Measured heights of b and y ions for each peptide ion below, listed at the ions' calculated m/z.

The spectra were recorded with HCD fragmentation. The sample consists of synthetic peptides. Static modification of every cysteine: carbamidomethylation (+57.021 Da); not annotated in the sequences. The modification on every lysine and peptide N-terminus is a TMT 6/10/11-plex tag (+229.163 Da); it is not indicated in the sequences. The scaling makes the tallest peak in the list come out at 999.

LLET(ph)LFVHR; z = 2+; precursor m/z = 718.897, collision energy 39
[175.119,999] y1
[312.178,270] y2
[343.254,949] b1
[411.246,190] y3
[456.338,320] b2
[558.315,170] y4
[585.381,300] b3
[671.399,280] y5

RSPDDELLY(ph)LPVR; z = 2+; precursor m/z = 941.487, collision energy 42
[175.119,999] y1
[371.240,430] y3
[386.271,380] b1
[465.230,200] b6++
[473.303,80] b2
[484.324,140] y4
[521.772,320] b7++
[578.314,360] b8++
[685.383,360] b4
[699.829,210] b9++
[727.354,110] y5
[800.410,529] b5
[840.438,90] y6
[929.453,90] b6
[953.522,120] y7
[1042.537,90] b7
[1082.565,130] y8
[1155.621,160] b8
[1197.592,140] y9
[1409.671,80] y11

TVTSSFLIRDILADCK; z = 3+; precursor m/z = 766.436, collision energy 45
[326.170,40] y3++
[331.218,839] b1
[376.276,460] y1
[430.286,450] b2
[531.334,290] b3
[536.306,999] y2
[610.337,20] y8++
[617.871,40] b9++
[618.366,340] b4
[651.333,290] y3
[666.879,20] y9++
[675.385,200] b10++
[705.398,749] b5
[722.370,390] y4
[731.927,40] b11++
[788.469,60] b12++
[796.955,20] y11++
[823.988,30] b13++
[835.455,340] y5
[840.471,20] y12++
[852.466,749] b6
[881.501,110] b14++
[883.987,20] y13++
[934.511,30] y14++
[948.539,170] y6
[961.516,20] b15++
[965.551,480] b7
[1063.566,140] y7
[1078.635,120] b8
[1219.667,20] y8
[1234.736,30] b9
[1332.751,190] y9
[1349.763,30] b10
[1462.847,30] b11
[1967.083,20] y15

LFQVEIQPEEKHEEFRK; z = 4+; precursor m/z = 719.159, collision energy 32
[340.226,224] y3++
[343.254,102] b1
[376.276,82] y1
[404.748,82] y4++
[477.954,82] y7+++
[490.323,82] b2
[520.968,82] y8+++
[537.798,20] y6++
[596.333,347] y10+++
[618.381,265] b3
[639.019,82] y11+++
[646.368,61] b12+++
[676.714,163] y12+++
[679.445,20] y3
[716.427,61] y7++
[717.450,204] b4
[752.751,41] y14+++
[780.949,61] y8++
[795.437,41] y15+++
[833.453,20] b16+++
[844.460,122] y16+++
[845.470,82] y9++
[846.492,489] b5
[893.996,999] y10++
[900.519,82] b11++
[958.026,122] y11++
[959.576,143] b6
[1014.568,82] y12++
[1033.570,41] b13++
[1079.089,61] y13++
[1087.635,61] b7
[1098.091,61] b14++
[1128.623,41] y14++

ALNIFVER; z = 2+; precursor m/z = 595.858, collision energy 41
[175.119,839] y1
[301.207,360] b1
[304.162,80] y2
[403.230,60] y3
[414.291,230] b2
[528.334,999] b3
[550.298,100] y4
[641.418,739] b4
[663.382,60] y5
[777.425,100] y6
[788.487,360] b5
[887.555,60] b6
[890.509,130] y7

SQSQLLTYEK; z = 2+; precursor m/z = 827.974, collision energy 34
[317.202,433] b1
[376.276,999] y1
[445.261,484] b2
[505.318,453] y2
[532.293,309] b3
[660.351,793] b4
[668.382,546] y3
[769.429,896] y4
[773.435,886] b5
[882.513,649] y5
[886.520,659] b6
[987.567,340] b7
[995.597,288] y6
[1123.656,124] y7
[1150.631,103] b8
[1210.688,237] y8
[1279.673,288] b9
[1338.747,113] y9

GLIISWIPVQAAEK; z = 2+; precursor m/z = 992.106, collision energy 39
[287.192,280] b1
[376.276,509] y1
[400.276,929] b2
[505.318,250] y2
[513.360,999] b3
[576.355,260] y3
[626.444,549] b4
[647.393,250] y4
[713.476,629] b5
[775.451,160] y5
[874.520,40] y6
[899.555,330] b6
[971.572,979] y7
[1012.639,290] b7
[1084.656,120] y8
[1208.760,10] b9
[1270.736,50] y9
[1357.768,100] y10
[1470.852,50] y11
[1583.936,10] y12

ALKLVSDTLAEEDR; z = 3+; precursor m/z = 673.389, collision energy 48
[175.119,999] y1
[290.146,400] y2
[301.207,529] b1
[386.278,340] b3++
[414.291,250] b2
[417.204,20] y7++
[419.188,160] y3
[442.820,260] b4++
[492.355,130] b5++
[535.871,60] b6++
[548.231,40] y4
[593.384,599] b7++
[619.268,80] y5
[643.908,100] b8++
[732.352,40] y6
[735.968,10] b10++
[771.549,40] b3
[833.400,230] y7
[948.427,30] y8
[1035.459,70] y9
[1134.527,30] y10
[1247.611,20] y11

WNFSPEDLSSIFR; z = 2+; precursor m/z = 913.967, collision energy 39
[175.119,500] y1
[322.187,100] y2
[416.250,460] b1
[435.271,60] y3
[522.303,70] y4
[530.292,529] b2
[609.336,110] y5
[677.361,350] b3
[722.420,999] y6
[764.393,559] b4
[837.446,180] y7
[966.489,20] y8
[990.488,80] b6
[1063.542,320] y9
[1105.515,430] b7
[1150.574,230] y10
[1218.599,50] b8
[1297.642,110] y11
[1305.631,40] b9
[1392.663,60] b10
[1411.685,190] y12
[1652.816,40] b12

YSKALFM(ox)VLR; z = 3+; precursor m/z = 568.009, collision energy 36
[175.119,999] y1
[288.203,71] y2
[387.271,71] y3
[393.234,143] b1
[419.265,143] b3++
[454.784,285] b4++
[480.266,36] b2
[511.326,785] b5++
[584.860,963] b6++
[655.397,71] y9++
[658.378,535] b7++
[681.375,36] y5
[707.912,214] b8++
[764.454,143] b9++

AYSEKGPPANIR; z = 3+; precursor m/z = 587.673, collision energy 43
[175.119,999] y1
[288.203,110] y2
[301.207,569] b1
[402.246,70] y3
[464.271,410] b2
[473.283,40] y4
[519.305,240] b5++
[541.338,30] y8++
[547.816,509] b6++
[551.303,260] b3
[570.336,130] y5
[596.342,80] b7++
[649.375,30] y10++
[667.389,220] y6
[680.345,270] b4
[724.410,220] y7
[737.409,50] b10++